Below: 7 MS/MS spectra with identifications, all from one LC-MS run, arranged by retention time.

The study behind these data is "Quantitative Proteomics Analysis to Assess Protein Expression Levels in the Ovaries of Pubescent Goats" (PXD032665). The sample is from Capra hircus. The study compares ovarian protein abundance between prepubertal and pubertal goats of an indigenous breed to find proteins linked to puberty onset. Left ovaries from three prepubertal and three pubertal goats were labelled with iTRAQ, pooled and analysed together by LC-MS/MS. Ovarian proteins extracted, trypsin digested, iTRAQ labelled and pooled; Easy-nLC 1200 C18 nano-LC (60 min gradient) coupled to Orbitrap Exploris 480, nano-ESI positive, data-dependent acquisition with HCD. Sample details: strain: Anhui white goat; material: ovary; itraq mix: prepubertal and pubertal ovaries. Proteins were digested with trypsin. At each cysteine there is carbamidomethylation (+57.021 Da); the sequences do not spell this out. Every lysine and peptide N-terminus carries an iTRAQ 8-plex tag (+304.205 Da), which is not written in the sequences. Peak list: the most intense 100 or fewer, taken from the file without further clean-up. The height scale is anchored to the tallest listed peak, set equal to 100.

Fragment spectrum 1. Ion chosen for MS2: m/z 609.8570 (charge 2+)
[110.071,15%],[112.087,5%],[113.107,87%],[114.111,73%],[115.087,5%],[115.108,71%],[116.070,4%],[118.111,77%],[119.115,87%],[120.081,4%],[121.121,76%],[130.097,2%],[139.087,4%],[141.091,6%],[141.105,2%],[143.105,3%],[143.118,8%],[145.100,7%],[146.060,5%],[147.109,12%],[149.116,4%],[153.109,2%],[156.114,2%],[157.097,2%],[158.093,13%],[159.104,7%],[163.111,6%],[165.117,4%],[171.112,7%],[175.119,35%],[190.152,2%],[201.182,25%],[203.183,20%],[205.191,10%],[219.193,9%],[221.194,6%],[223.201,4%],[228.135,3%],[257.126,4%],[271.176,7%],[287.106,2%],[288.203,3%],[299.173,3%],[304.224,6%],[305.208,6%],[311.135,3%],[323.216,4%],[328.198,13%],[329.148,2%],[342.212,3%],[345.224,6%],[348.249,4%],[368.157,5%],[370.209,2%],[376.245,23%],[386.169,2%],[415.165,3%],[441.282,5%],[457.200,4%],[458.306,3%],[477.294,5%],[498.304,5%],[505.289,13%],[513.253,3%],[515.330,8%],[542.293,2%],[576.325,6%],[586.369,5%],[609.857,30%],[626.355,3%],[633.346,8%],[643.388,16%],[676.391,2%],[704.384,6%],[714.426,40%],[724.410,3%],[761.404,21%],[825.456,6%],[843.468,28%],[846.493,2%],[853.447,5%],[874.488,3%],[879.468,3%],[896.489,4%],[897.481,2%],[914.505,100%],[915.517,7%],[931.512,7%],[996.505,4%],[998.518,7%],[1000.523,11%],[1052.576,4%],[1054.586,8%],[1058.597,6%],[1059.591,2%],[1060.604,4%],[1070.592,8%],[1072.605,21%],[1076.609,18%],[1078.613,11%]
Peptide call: AEAGAGIGLR
Probability: 0.99
Formula: C45[13C]7H91N16[15N]O16
Calculated monoisotopic mass: 1217.7035 Da
Intensity explained: 64%
Backbone bonds with an ion: 9 of 9
Fragment matches: R-NH3 immonium (112.087) | reporter ion (113.107) | reporter ion (114.111) | reporter ion (115.108) | reporter ion (118.111) | reporter ion (119.115) | reporter ion (121.121) | y1-NH3 (158.093) | y1 (175.119) | int GIG (228.135) | int AGAG (257.126) | y2-NH3 (271.176) | y2 (288.203) | int GAGI (299.173) | y3-NH3 (328.198) | y3 (345.224) | a1 (348.249) | b1 (376.245) | y4-NH3 (441.282) | y4 (458.306) | a2 (477.294) | y5-NH3 (498.304) | b2 (505.289) | y5 (515.330) | b3 (576.325) | y6 (586.369) | precursor++ (609.857) | y7-NH3 (626.355) | b4 (633.346) | y7 (643.388) | a5 (676.391) | b5 (704.384) | y8 (714.426) | b6 (761.404) | y9-H2O (825.456) | y9 (843.468) | a7 (846.493) | b7 (874.488) | b8 (931.512)

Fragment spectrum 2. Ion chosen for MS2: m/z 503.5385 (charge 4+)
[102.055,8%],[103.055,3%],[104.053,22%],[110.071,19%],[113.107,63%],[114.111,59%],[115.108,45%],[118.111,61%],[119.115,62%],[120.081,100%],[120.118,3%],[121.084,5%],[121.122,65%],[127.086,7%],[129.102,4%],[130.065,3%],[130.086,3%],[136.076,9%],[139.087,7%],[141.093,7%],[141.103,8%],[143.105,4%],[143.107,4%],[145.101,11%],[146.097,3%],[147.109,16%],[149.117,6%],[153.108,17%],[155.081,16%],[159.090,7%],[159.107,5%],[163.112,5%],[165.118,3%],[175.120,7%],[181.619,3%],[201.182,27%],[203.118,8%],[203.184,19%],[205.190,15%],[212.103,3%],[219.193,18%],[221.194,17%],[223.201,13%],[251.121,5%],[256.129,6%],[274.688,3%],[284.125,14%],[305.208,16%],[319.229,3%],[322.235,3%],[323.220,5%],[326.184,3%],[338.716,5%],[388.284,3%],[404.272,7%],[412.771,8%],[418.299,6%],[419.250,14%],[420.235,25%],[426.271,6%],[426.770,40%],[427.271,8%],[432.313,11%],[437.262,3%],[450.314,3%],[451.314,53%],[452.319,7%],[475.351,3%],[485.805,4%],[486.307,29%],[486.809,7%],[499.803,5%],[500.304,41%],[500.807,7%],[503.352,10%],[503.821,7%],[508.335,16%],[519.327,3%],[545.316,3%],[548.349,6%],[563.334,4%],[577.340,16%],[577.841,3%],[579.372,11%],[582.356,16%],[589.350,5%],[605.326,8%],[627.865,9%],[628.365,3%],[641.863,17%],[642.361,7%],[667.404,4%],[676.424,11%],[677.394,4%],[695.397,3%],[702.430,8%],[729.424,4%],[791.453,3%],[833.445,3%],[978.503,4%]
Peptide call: DKFPGEFMK
Probability: 0.99
Formula: C72[13C]21H147N20[15N]3O23S
Calculated monoisotopic mass: 2010.1376 Da
Intensity explained: 49%
Backbone bonds with an ion: 7 of 8
Fragment matches: E immonium (102.055) | M immonium (104.053) | reporter ion (113.107) | reporter ion (114.111) | reporter ion (115.108) | reporter ion (118.111) | reporter ion (119.115) | reporter ion (120.118) | reporter ion (121.122) | cleaved tag (305.208) | b1 (420.235) | b2++ (426.770) | b2++ iso1 (427.271) | y1 (451.314) | y1 iso1 (452.319) | b3++ (500.304) | b3++ iso1 (500.807) | b5++ (577.340) | b5++ iso1 (577.841) | y2 (582.356) | b6++ (641.863) | b6++ iso1 (642.361) | y3 (729.424)

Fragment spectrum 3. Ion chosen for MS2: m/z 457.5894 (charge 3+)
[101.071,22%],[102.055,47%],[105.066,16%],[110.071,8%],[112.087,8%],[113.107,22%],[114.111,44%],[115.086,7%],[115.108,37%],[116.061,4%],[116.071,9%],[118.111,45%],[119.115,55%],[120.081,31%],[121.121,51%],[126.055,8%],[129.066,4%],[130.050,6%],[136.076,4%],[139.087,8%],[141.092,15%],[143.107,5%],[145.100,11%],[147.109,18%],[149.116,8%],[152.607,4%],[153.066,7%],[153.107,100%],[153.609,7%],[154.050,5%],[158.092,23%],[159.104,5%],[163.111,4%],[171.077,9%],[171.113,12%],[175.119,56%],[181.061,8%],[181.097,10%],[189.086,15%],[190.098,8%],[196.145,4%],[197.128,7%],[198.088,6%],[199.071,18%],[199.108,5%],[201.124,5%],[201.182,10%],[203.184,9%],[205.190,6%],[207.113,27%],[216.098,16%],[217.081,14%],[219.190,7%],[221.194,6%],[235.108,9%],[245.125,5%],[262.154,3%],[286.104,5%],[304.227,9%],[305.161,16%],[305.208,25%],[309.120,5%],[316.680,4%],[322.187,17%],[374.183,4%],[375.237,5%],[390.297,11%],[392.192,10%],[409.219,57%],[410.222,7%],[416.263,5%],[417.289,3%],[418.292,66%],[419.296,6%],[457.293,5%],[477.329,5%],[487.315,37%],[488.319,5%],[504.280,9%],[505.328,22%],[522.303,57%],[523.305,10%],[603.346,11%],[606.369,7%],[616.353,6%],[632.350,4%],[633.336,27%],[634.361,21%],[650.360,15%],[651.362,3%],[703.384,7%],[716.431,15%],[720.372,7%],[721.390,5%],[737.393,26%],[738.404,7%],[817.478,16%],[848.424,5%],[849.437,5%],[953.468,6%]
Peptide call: LSESQLSFR
Probability: 0.99
Formula: C53[13C]7H99N16[15N]O19
Calculated monoisotopic mass: 1369.7508 Da
Intensity explained: 63%
Backbone bonds with an ion: 8 of 8
Fragment matches: Q immonium (101.071) | E immonium (102.055) | R-NH3 immonium (112.087) | reporter ion (113.107) | reporter ion (114.111) | reporter ion (115.108) | reporter ion (118.111) | reporter ion (119.115) | reporter ion (121.121) | y1-NH3 (158.092) | y1 (175.119) | int SE-CO (189.086) | int SQ-H2O (198.088) | int SE-H2O (199.071) | int LS (201.124) | int SF-CO (207.113) | int SQ (216.098) | int SE (217.081) | int SF (235.108) | y2-NH3 (305.161) | y5-H2O++ (316.680) | y2 (322.187) | a1 (390.297) | y3-NH3 (392.192) | y3 (409.219) | y3 iso1 (410.222) | b1 (418.292) | b1 iso1 (419.296) | a2 (477.329) | b2-H2O (487.315) | b2-H2O iso1 (488.319) | b2 (505.328) | y4 (522.303) | y4 iso1 (523.305) | a3 (606.369) | y5-H2O (632.350) | y5-NH3 (633.336) | y5 (650.360) | y5 iso1 (651.362) | b4-H2O (703.384) | y6-NH3 (720.372) | y6 (737.393) | y7-H2O (848.424) | y8 (953.468)

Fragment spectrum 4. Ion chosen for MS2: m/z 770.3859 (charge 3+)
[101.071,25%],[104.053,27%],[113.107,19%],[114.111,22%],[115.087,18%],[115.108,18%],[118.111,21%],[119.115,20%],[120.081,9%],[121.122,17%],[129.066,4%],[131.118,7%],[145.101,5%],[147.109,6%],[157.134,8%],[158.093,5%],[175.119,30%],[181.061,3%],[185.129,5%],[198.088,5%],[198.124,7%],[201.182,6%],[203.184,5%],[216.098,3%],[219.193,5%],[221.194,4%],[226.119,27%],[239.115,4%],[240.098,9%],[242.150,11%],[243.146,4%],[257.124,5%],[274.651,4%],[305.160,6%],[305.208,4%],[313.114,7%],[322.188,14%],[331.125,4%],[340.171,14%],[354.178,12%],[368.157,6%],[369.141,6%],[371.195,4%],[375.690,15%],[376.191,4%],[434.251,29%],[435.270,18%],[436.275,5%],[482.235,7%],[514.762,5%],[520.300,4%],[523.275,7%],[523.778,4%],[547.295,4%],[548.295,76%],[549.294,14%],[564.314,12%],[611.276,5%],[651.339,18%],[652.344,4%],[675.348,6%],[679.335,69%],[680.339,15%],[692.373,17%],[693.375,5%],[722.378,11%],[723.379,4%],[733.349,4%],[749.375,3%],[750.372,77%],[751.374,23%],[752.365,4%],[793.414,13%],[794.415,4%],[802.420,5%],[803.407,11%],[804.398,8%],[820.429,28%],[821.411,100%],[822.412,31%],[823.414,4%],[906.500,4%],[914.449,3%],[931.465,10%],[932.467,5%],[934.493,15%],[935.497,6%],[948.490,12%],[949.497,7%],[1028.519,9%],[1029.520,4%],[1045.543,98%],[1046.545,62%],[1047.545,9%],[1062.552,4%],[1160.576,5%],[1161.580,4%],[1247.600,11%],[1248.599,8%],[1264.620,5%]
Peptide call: ENMAALQSDPQQQELFR
Probability: 0.99
Formula: C91[13C]7H157N28[15N]O33S
Calculated monoisotopic mass: 2308.1424 Da
Intensity explained: 88%
Backbone bonds with an ion: 16 of 16
Fragment matches: Q immonium (101.071) | M immonium (104.053) | reporter ion (113.107) | reporter ion (114.111) | reporter ion (115.108) | reporter ion (118.111) | reporter ion (119.115) | reporter ion (121.122) | int AL-CO (157.134) | y1-NH3 (158.093) | y1 (175.119) | int AL (185.129) | int QS-H2O (198.088) | int PQ-CO (198.124) | int QS (216.098) | int PQ (226.119) | int LQ (242.150) | int QQ (257.124) | y2-NH3 (305.160) | int QSD-H2O (313.114) | y2 (322.188) | int QSD (331.125) | int PQQ (354.178) | int QEL (371.195) | b1 (434.251) | y3 (435.270) | y3 iso1 (436.275) | int PQQQ (482.235) | y8-NH3++ (514.762) | a2 (520.300) | y8++ (523.275) | y8++ iso1 (523.778) | b2 (548.295) | b2 iso1 (549.294) | y4 (564.314) | int PQQQE (611.276) | a3 (651.339) | a3 iso1 (652.344) | y5-NH3 (675.348) | b3 (679.335) | b3 iso1 (680.339) | y5 (692.373) | y5 iso1 (693.375) | a4 (722.378) | a4 iso1 (723.379) | b4-NH3 (733.349) | b4 (750.372) | b4 iso1 (751.374) | a5 (793.414) | a5 iso1 (794.415) | y6-H2O (802.420) | b5-H2O (803.407) | y6 (820.429) | b5 (821.411) | b5 iso1 (822.412) | b5 iso2 (823.414) | a6 (906.500) | y7-NH3 (931.465) | y7-NH3 iso1 (932.467) | b6 (934.493) | b6 iso1 (935.497) | y7 (948.490) | y7 iso1 (949.497) | y8-NH3 (1028.519) | y8-NH3 iso1 (1029.520) | y8 (1045.543) | y8 iso1 (1046.545) | y8 iso2 (1047.545) | b7 (1062.552) | y9 (1160.576) | y9 iso1 (1161.580) | y10 (1247.600) | y10 iso1 (1248.599) | b9 (1264.620)

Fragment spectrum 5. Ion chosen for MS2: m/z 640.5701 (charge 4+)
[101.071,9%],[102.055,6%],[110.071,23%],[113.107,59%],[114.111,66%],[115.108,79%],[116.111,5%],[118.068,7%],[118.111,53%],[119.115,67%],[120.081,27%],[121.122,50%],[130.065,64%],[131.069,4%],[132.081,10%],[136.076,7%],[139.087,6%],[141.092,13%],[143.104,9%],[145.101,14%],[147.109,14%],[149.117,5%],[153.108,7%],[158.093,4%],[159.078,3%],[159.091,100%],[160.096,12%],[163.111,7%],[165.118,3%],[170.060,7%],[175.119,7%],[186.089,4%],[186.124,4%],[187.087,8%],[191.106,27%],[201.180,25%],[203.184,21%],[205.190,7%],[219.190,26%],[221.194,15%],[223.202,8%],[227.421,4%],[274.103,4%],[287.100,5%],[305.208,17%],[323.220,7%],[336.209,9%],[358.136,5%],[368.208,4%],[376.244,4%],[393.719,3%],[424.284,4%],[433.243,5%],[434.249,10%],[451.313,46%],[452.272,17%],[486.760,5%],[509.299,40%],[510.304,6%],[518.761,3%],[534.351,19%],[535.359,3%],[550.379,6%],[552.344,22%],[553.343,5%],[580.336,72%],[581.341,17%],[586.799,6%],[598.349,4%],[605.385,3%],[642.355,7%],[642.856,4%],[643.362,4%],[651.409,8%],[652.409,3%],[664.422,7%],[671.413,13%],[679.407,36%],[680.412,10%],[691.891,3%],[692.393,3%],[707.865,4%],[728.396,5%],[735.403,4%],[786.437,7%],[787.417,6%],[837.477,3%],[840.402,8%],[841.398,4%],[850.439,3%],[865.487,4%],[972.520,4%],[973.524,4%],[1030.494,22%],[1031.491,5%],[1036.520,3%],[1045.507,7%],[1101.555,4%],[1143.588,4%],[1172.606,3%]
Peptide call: FGAVWTGDNAAEWDHM(ox)K
Probability: 0.99
Formula: C101[13C]14H167N29[15N]2O33S
Calculated monoisotopic mass: 2558.2474 Da
Intensity explained: 65%
Backbone bonds with an ion: 10 of 16
Fragment matches: E immonium (102.055) | H immonium (110.071) | reporter ion (113.107) | reporter ion (114.111) | reporter ion (115.108) | reporter ion (116.111) | reporter ion (118.111) | reporter ion (119.115) | reporter ion (121.122) | W immonium (159.091) | W immonium iso1 (160.096) | int TGD (274.103) | int GDN (287.100) | cleaved tag (305.208) | y3-CH4SO++ (336.209) | int GDNA (358.136) | y3++ (368.208) | a1 (424.284) | y1 (451.313) | b1 (452.272) | y5-CH4SO++ (486.760) | b2 (509.299) | b2 iso1 (510.304) | y5++ (518.761) | y2-CH4SO (534.351) | y2-CH4SO iso1 (535.359) | a3 (552.344) | a3 iso1 (553.343) | b3 (580.336) | b3 iso1 (581.341) | y2 (598.349) | a4 (651.409) | a4 iso1 (652.409) | y3-CH4SO (671.413) | b4 (679.407) | b4 iso1 (680.412) | y3 (735.403) | y4-CH4SO (786.437) | y4 (850.439) | b5 (865.487) | y5-CH4SO (972.520) | y5-CH4SO iso1 (973.524) | y5 (1036.520) | y16-H2O++ (1045.507) | y6-CH4SO (1101.555)

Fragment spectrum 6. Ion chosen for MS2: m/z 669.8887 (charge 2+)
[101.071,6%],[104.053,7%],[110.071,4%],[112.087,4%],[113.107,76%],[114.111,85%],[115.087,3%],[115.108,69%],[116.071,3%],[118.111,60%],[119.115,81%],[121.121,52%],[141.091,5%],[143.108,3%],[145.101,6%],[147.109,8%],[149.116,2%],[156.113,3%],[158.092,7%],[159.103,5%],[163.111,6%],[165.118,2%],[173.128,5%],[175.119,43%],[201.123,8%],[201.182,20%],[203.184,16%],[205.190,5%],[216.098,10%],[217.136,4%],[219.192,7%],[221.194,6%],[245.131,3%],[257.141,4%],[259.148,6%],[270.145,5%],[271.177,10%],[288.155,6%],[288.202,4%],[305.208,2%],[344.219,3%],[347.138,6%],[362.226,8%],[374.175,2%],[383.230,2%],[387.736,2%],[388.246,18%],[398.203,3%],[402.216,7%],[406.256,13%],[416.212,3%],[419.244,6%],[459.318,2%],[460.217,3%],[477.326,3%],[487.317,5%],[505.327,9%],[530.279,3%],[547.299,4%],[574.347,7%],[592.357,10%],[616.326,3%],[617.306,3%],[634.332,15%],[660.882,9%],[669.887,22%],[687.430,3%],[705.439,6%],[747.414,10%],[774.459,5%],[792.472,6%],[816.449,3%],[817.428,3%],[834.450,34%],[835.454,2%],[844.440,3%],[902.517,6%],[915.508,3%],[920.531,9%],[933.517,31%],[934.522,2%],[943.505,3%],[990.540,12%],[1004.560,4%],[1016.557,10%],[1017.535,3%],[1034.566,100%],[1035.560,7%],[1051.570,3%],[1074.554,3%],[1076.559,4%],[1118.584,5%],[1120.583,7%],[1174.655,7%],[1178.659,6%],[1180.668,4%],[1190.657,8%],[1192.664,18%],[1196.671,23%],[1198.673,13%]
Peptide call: TVSLSQMLR
Probability: 0.99
Formula: C50[13C]7H103N16[15N]O17S
Calculated monoisotopic mass: 1337.7644 Da
Intensity explained: 67%
Backbone bonds with an ion: 8 of 8
Fragment matches: Q immonium (101.071) | M immonium (104.053) | R-NH3 immonium (112.087) | reporter ion (113.107) | reporter ion (114.111) | reporter ion (115.108) | reporter ion (118.111) | reporter ion (119.115) | reporter ion (121.121) | y1-NH3 (158.092) | int SL-CO (173.128) | y1 (175.119) | int SL (201.123) | int SQ (216.098) | int ML-CO (217.136) | int ML (245.131) | int SLS-H2O (270.145) | y2-NH3 (271.177) | int SLS (288.155) | y2 (288.202) | cleaved tag (305.208) | int SQM (347.138) | y3-NH3 (402.216) | b1 (406.256) | int SLSQ (416.212) | y3 (419.244) | int LSQM (460.217) | a2 (477.326) | b2-H2O (487.317) | b2 (505.327) | y4-NH3 (530.279) | y4 (547.299) | b3-H2O (574.347) | b3 (592.357) | y5-H2O (616.326) | y5-NH3 (617.306) | y5 (634.332) | precursor-H2O++ (660.882) | precursor++ (669.887) | b4-H2O (687.430) | b4 (705.439) | y6 (747.414) | b5-H2O (774.459) | b5 (792.472) | y7-NH3 (817.428) | y7 (834.450) | y7 iso1 (835.454) | b6-H2O (902.517) | y8-H2O (915.508) | b6 (920.531) | y8 (933.517) | y8 iso1 (934.522) | b7 (1051.570)

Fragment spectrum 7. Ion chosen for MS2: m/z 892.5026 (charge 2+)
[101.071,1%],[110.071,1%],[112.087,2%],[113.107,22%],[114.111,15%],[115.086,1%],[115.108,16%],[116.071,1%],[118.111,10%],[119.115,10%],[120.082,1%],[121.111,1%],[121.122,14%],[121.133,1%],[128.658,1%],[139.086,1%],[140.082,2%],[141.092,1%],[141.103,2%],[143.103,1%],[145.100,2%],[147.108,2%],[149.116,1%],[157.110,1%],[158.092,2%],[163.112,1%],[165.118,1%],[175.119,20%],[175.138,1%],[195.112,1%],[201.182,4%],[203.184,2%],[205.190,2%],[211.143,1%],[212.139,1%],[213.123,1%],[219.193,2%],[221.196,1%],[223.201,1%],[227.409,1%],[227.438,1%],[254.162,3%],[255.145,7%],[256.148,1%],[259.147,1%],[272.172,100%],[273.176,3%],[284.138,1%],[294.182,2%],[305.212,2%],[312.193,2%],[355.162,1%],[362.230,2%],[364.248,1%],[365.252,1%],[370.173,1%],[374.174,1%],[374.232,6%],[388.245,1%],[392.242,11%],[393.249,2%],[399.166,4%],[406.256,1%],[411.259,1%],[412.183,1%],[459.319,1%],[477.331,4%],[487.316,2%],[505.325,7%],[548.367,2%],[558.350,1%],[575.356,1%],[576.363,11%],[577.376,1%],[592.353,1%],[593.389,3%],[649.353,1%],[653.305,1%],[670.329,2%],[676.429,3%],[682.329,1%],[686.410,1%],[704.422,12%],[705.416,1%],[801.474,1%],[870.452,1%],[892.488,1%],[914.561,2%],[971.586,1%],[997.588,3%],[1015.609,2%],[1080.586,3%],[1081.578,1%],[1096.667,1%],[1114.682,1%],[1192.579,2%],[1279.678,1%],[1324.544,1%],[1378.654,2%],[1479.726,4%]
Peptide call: SLAQPLTVPWDPR
Probability: 0.99
Formula: C75[13C]7H130N21[15N]O22
Calculated monoisotopic mass: 1782.9935 Da
Intensity explained: 82%
Backbone bonds with an ion: 10 of 12
Fragment matches: Q immonium (101.071) | R-NH3 immonium (112.087) | reporter ion (113.107) | reporter ion (114.111) | reporter ion (115.108) | reporter ion (118.111) | reporter ion (119.115) | reporter ion (121.111) | reporter ion (121.122) | y1-H2O (157.110) | y1-NH3 (158.092) | y1 (175.119) | int PL (211.143) | y2-H2O (254.162) | y2-NH3 (255.145) | y2-NH3 iso1 (256.148) | y2 (272.172) | y2 iso1 (273.176) | int PW (284.138) | int PLT-H2O (294.182) | cleaved tag (305.212) | int PLT (312.193) | a1 (364.248) | y3-NH3 (370.173) | b1 (392.242) | b1 iso1 (393.249) | int PWD (399.166) | int PLTV (411.259) | a2 (477.331) | b2-H2O (487.316) | b2 (505.325) | a3 (548.367) | b3-H2O (558.350) | b3 (576.363) | y5-NH3 (653.305) | y5 (670.329) | a4 (676.429) | b4-H2O (686.410) | b4 (704.422) | b5 (801.474) | y7 (870.452) | b6 (914.561) | b7-H2O (997.588) | b7 (1015.609) | y9 (1080.586) | b8-H2O (1096.667) | b8 (1114.682) | y11 (1279.678)